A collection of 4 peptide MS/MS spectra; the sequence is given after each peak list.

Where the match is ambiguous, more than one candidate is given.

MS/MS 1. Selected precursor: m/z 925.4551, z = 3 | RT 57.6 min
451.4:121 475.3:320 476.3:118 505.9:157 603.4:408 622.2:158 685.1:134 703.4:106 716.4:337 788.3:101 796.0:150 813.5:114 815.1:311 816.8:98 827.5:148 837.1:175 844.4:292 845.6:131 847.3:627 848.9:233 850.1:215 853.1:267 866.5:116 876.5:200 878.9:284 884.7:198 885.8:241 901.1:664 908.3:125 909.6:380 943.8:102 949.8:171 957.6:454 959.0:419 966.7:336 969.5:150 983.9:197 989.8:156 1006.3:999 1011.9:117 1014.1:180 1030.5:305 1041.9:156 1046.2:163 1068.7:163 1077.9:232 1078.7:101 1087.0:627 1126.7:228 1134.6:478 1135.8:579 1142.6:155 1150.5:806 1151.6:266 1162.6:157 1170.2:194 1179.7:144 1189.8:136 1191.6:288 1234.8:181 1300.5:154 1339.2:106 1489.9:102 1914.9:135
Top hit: FAC[+71.0371]NGTVIEHPEYGEVIQLQGDQR
Confidence in the match: 90%
Peak labels:
- 475.3: y(4)
- 603.4: y(5)
- 716.4: y(6)
- 844.4: y(7)
- 957.6: y(8)
- 622.2: y(11)++
- 703.4: y(12)++
- 816.8: y(14)++
- 949.8: y(16)++
- 1006.3: y(17)++
- 1134.6: y(20)++
- 1191.6: y(21)++
- 853.1: y(22)+++
- 909.6: b(16)++
- 1030.5: b(18)++
- 1087.0: b(19)++
- 1150.5: b(20)++
- 1300.5: b(23)++
- 827.5: y(7)-NH3
- 1170.2: b(21)-H2O++
- 476.3: y(4) isotope
- 845.6: y(7) isotope

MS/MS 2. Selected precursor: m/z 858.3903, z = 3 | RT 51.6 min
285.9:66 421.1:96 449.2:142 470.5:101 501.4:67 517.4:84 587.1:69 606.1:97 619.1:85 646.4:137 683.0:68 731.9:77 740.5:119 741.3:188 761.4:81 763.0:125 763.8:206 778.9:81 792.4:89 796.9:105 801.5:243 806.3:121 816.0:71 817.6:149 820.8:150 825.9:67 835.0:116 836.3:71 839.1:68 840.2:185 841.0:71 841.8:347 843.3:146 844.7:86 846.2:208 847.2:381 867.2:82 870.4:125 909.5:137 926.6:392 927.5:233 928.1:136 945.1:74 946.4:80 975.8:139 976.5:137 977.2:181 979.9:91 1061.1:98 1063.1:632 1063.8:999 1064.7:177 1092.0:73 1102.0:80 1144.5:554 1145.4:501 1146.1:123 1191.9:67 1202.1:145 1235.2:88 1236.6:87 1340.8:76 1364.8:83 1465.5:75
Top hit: NGNYC[+71.0371]VLQMDQSYKPDENEVR
Confidence in the match: 90%
Peak labels:
- 517.4: y(4)
- 646.4: y(5)
- 761.4: y(6)
- 1236.6: y(10)
- 619.1: y(10)++
- 1364.8: y(11)
- 683.0: y(11)++
- 740.5: y(12)++
- 806.3: y(13)++
- 870.4: y(14)++
- 926.6: y(15)++
- 975.8: y(16)++
- 1063.1: y(17)++
- 1144.5: y(18)++
- 801.5: y(19)+++
- 285.9: b(3)
- 449.2: b(4)
- 796.9: y(13)-H2O++
- 606.1: b(5)-NH3
- 946.4: b(8)-NH3

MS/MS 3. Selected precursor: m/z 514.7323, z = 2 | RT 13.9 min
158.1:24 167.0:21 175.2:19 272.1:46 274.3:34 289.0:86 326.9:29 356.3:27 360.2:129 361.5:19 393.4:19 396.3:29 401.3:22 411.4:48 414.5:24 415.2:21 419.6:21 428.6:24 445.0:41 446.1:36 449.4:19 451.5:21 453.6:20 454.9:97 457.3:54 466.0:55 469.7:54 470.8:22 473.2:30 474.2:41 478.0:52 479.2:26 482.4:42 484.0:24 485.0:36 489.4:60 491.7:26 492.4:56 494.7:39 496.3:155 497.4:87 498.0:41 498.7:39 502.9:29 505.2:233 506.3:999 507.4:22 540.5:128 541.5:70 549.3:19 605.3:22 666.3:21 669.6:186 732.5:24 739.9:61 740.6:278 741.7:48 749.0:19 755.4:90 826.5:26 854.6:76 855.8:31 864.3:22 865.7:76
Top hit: C[+71.0371]NAEEHVR
Confidence in the match: 90%
Peak labels:
- 274.3: y(2)
- 411.4: y(3)
- 540.5: y(4)
- 669.6: y(5)
- 740.6: y(6)
- 289.0: b(2)
- 360.2: b(3)
- 489.4: b(4)
- 755.4: b(6)
- 393.4: y(3)-H2O
- 272.1: b(2)-NH3
- 741.7: y(6) isotope

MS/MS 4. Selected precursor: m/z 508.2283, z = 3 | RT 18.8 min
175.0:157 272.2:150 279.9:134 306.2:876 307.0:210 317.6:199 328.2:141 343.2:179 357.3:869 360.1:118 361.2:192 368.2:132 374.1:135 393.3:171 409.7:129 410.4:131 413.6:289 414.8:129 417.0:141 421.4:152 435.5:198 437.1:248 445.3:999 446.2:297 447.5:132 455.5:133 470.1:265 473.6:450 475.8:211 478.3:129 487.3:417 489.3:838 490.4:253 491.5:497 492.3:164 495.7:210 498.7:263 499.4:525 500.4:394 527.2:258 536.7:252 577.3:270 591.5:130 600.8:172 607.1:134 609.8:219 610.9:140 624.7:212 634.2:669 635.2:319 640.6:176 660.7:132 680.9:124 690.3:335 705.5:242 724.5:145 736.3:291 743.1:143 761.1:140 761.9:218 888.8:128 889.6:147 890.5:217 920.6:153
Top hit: KEEEC[+71.0371]QAGAAEMR
Confidence in the match: 90%
Peak labels:
- 175.0: y(1)
- 306.2: y(2)
- 577.3: y(5)
- 634.2: y(6)
- 317.6: y(6)++
- 690.3: b(5)
- 409.7: b(6)++
- 445.3: b(7)++
- 473.6: b(8)++
- 635.2: y(6) isotope

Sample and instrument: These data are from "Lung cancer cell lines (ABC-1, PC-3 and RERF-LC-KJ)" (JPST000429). The sample was obtained from Homo sapiens. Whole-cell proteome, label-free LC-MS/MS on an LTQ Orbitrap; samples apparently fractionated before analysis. Digestion: trypsin. The peptide ions were fragmented by CID; the mass spectrometer was LTQ Orbitrap. Expect fragment mass errors of up to 0.5 m/z.